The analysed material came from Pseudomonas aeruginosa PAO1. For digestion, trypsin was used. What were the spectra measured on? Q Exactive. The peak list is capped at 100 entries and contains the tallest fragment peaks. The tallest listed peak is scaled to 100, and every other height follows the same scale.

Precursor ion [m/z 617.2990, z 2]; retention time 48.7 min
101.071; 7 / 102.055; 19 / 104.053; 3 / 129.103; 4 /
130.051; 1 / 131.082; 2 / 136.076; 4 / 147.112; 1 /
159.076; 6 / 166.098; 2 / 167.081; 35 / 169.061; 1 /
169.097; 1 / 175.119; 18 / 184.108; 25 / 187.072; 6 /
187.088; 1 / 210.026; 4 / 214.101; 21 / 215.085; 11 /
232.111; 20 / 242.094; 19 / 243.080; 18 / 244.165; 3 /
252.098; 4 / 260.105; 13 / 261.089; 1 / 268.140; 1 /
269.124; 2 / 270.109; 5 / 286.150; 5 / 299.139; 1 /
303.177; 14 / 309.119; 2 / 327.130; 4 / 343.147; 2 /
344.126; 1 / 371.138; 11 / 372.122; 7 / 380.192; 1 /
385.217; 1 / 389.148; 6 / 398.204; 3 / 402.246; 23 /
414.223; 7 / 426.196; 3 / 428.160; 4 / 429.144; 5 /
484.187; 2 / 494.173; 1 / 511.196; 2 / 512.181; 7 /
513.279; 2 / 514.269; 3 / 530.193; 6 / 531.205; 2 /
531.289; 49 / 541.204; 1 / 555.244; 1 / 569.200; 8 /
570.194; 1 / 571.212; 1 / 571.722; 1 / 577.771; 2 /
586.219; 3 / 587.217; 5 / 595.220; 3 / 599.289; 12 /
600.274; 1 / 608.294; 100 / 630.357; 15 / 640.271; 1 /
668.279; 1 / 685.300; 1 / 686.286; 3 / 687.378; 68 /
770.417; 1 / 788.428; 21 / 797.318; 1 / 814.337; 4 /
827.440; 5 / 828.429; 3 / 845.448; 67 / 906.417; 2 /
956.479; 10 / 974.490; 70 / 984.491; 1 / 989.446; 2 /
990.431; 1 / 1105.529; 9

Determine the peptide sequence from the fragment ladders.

The precursor sits at m/z 617.2990 with charge 2+, so the neutral mass is 1232.583 Da.

The y series is read from the C-terminus and starts from water plus a proton (19.018):
y1 175.119: +156.101 = R
y2 303.177: +128.058 = Q
y3 402.246: +99.069 = V
y4 531.289: +129.043 = E
y5 630.357: +99.068 = V
y6 687.378: +57.021 = G
y7 788.428: +101.050 = T
y8 845.448: +57.020 = G
y9 974.490: +129.042 = E
y10 1105.529: +131.039 = M
From the final y ion to the whole peptide (MH+): 128.06 = Q

b series, N-terminal end first, starting from the mass of a proton (1.007):
b2 260.105: +259.098 = possibly C(+57.02) + V, or M + Q
b3 389.148: +129.043 = E

The matching sequence is QMEGTGVEVQR, which has a calculated mass of 1232.582 Da.

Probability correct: 99%
Assigned peaks:
101.071,a1
102.055,immonium E
104.053,immonium M
131.082,internal GT-CO
159.076,internal GT
169.061,internal EG-H2O
175.119,y1
187.072,internal EG
232.111,a2
242.094,b2-H2O
243.080,b2-NH3
260.105,b2
261.089,internal ME
286.150,y2-NH3
303.177,y2
371.138,b3-H2O
372.122,b3-NH3
385.217,y3-NH3
389.148,b3
402.246,y3
414.223,y8-H2O^2+
428.160,b4-H2O
429.144,b4-NH3
513.279,y4-H2O
530.193,b5-NH3
531.289,y4
587.217,b6-NH3
608.294,prec-H2O^2+
630.357,y5
685.300,b7-H2O
686.286,b7-NH3
687.378,y6
770.417,y7-H2O
788.428,y7
814.337,b8-H2O
827.440,y8-H2O
845.448,y8
956.479,y9-H2O
974.490,y9
1105.529,y10